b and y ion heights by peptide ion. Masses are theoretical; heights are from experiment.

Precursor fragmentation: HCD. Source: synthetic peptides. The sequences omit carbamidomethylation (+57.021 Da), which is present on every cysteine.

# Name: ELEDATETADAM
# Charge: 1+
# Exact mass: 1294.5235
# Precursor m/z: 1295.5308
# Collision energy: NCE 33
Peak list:
221.095/20 <y2+>
243.134/100 <b2+>
372.177/48 <b3+>
487.203/92 <b4+>
558.241/67 <b5+>
659.288/39 <b6+>
889.379/23 <b8+>
//

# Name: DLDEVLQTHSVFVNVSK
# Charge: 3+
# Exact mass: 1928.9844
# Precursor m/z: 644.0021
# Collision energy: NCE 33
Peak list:
147.113/44 <y1+>
229.118/99 <b2+>
234.145/69 <y2+>
333.213/16 <y3+>
344.145/100 <b3+>
447.256/29 <y4+>
473.188/24 <b4+>
508.780/16 <y9++>
526.256/4 <b9++>
546.325/15 <y5+>
559.304/22 <y10++>
572.256/6 <b5+>
623.333/15 <y11++>
679.875/76 <y12++>
685.340/10 <b6+>
693.393/27 <y6+>
729.409/51 <y13++>
792.461/17 <y7+>
793.930/32 <y14++>
848.931/7 <b15++>
851.444/94 <y15++>
879.493/41 <y8+>
1016.552/30 <y9+>
1117.600/34 <y10+>
1245.659/11 <y11+>
1358.743/7 <y12+>
//

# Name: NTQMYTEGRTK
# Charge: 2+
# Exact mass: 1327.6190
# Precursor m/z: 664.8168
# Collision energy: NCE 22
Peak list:
147.113/15 <y1+>
216.098/26 <b2+>
248.160/11 <y2+>
344.156/32 <b3+>
461.283/25 <y4+>
475.197/35 <b4+>
557.271/81 <y9++>
590.326/25 <y5+>
607.795/58 <y10++>
638.260/22 <b5+>
691.373/66 <y6+>
854.437/100 <y7+>
985.477/71 <y8+>
1113.536/12 <y9+>
1182.521/16 <b10+>
//

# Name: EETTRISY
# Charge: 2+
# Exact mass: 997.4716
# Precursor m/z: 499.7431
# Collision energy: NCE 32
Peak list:
182.081/74 <y1+>
259.092/9 <b2+>
269.113/45 <y2+>
370.701/2 <y6++>
382.197/5 <y3+>
538.298/21 <y4+>
617.289/11 <b5+>
639.346/41 <y5+>
730.373/3 <b6+>
740.394/100 <y6+>
817.405/6 <b7+>
869.436/9 <y7+>
//

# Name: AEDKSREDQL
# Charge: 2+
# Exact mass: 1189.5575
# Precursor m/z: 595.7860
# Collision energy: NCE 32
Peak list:
132.102/8 <y1+>
201.087/59 <b2+>
260.160/11 <y2+>
316.114/19 <b3+>
438.233/31 <y7++>
466.209/76 <b8++>
495.746/68 <y8++>
530.239/52 <b9++>
560.267/23 <y9++>
660.331/17 <y5+>
747.363/100 <y6+>
875.458/42 <y7+>
931.412/49 <b8+>
990.485/91 <y8+>
1059.470/12 <b9+>
//

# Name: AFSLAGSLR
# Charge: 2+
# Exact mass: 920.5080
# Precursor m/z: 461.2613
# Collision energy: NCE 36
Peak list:
175.119/26 <y1+>
219.113/33 <b2+>
288.203/3 <y2+>
306.145/13 <b3+>
375.235/4 <y3+>
419.229/1 <b4+>
432.257/44 <y4+>
503.294/85 <y5+>
616.378/29 <y6+>
703.410/100 <y7+>
850.478/2 <y8+>
//

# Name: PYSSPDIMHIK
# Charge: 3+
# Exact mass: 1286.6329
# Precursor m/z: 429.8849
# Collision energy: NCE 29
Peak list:
147.113/25 <y1+>
199.132/4 <y3++>
260.197/25 <y2+>
261.123/31 <b2+>
264.652/10 <y4++>
321.194/28 <y5++>
348.155/16 <b3+>
397.256/46 <y3+>
427.234/91 <y7++>
435.187/67 <b4+>
470.750/26 <y8++>
514.266/8 <y9++>
514.729/8 <b9++>
528.296/100 <y4+>
595.797/9 <y10++>
641.380/39 <y5+>
647.267/64 <b6+>
756.407/27 <y6+>
760.351/6 <b7+>
853.460/32 <y7+>
891.392/3 <b8+>
940.492/9 <y8+>
1027.524/9 <y9+>
//

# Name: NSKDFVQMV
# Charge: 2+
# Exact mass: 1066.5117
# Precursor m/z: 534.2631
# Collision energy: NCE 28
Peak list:
118.086/32 <y1+>
202.082/8 <b2+>
249.127/77 <y2+>
346.174/12 <b6++>
377.185/8 <y3+>
410.203/25 <b7++>
445.204/11 <b4+>
592.273/24 <b5+>
691.341/56 <b6+>
819.400/100 <b7+>
950.440/16 <b8+>
//

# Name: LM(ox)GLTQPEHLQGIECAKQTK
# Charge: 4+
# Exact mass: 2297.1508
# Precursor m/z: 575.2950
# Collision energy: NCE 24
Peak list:
147.113/1 <y1+>
248.160/1 <y2+>
261.127/30 <b2+>
318.148/8 <b3+>
368.195/3 <y6++>
376.219/1 <y3+>
431.232/5 <b4+>
432.716/1 <y7++>
471.582/4 <y12+++>
504.314/1 <y4+>
512.250/3 <b9++>
517.769/2 <y9++>
532.280/1 <b5+>
546.947/19 <y14+++>
568.792/2 <b10++>
581.798/3 <y10++>
589.633/5 <y15+++>
623.316/28 <y16+++>
638.340/5 <y11++>
660.339/3 <b6+>
661.011/5 <y17+++>
661.332/10 <b12++>
680.018/100 <y18+++>
706.869/6 <y12++>
729.030/16 <y19+++>
735.382/2 <y6+>
782.395/1 <b14++>
819.917/29 <y14++>
864.424/2 <y7+>
883.946/2 <y15++>
886.434/1 <b8+>
934.470/5 <y16++>
//

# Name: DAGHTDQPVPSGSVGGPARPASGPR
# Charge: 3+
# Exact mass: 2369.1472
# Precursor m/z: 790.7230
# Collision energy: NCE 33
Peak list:
175.119/3 <y1+>
187.071/1 <b2+>
244.093/2 <b3+>
272.172/1 <y2+>
329.193/2 <y3+>
363.146/1 <b7++>
381.152/22 <b4+>
411.672/1 <b8++>
416.225/1 <y4+>
454.757/1 <y9++>
482.199/15 <b5+>
483.267/1 <y10++>
511.778/2 <y11++>
561.312/1 <y12++>
584.315/6 <y6+>
597.226/14 <b6+>
633.339/3 <y14++>
676.855/2 <y15++>
725.285/10 <b7+>
725.381/52 <y16++>
774.916/8 <y17++>
822.338/2 <b8+>
823.442/100 <y18++>
887.471/33 <y19++>
921.406/6 <b9+>
944.985/24 <y20++>
995.509/29 <y21++>
1092.549/1 <y23++>
1449.756/1 <y16+>
//

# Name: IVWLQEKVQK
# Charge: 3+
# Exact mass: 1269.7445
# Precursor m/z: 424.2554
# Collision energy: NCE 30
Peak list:
147.113/33 <y1+>
213.160/36 <b2+>
251.671/3 <y4++>
275.171/12 <y2+>
374.240/18 <y3+>
380.222/7 <y6++>
399.239/4 <b3+>
436.764/39 <y7++>
502.335/47 <y4+>
529.803/80 <y8++>
579.338/25 <y9++>
631.377/38 <y5+>
759.436/100 <y6+>
872.520/89 <y7+>
1058.599/6 <y8+>
//

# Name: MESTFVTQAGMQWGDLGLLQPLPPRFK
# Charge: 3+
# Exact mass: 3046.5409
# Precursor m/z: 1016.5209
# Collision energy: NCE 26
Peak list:
261.090/22 <b2+>
348.122/13 <b3+>
596.238/8 <b5+>
644.388/35 <y5+>
695.307/9 <b6+>
854.525/27 <y7+>
995.450/11 <b9+>
998.545/17 <y17++>
1027.056/45 <y18++>
1062.575/39 <y19++>
1126.604/26 <y20++>
1177.128/100 <y21++>
1226.662/52 <y22++>
1300.196/32 <y23++>
1394.236/26 <y25++>
//